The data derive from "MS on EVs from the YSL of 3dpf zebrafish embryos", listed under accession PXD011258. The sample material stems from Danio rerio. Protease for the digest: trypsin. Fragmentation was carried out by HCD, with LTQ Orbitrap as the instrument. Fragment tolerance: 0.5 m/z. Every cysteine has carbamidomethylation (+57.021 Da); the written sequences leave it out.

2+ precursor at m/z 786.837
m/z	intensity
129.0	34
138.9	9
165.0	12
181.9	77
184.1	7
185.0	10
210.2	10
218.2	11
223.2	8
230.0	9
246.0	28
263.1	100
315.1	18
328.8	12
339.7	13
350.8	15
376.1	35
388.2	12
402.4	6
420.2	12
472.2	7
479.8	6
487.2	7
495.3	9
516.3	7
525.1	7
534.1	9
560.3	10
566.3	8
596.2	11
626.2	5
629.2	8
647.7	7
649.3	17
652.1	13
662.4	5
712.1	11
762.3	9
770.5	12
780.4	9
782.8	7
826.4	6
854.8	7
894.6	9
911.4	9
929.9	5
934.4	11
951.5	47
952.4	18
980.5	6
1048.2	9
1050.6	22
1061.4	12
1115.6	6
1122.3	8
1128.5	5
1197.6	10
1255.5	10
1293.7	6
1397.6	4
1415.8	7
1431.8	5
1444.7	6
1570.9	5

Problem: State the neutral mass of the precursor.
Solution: Mass (neutral) 1571.659 Da, computed as (m/z − 1.00728) × 2.

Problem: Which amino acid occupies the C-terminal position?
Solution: Lysine (K).

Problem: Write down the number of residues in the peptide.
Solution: 14 residues in total.

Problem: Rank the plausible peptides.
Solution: DM[+15.9949]IFVGNMDNDGTK
Estimated confidence: 99%

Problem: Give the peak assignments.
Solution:
129.0: y1-H2O
230.0: y2-H2O
263.1: b2
376.1: b3
402.4: y4-H2O
420.2: y4
495.3: a4
516.3: y5-H2O
534.1: y5
649.3: y6
762.3: y7-H2O
780.4: y7
894.6: y8
934.4: y9-NH3
951.5: y9
952.4: y9 M+1
1050.6: y10
1197.6: y11
1293.7: y12-NH3

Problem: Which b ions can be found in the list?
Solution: b2 and b3.

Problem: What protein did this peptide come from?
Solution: Milk fat globule EGF and factor V/VIII domain-containing b (mfge8b, A0A2R8QFX4), residues 263 to 276.

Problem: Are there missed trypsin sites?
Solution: None.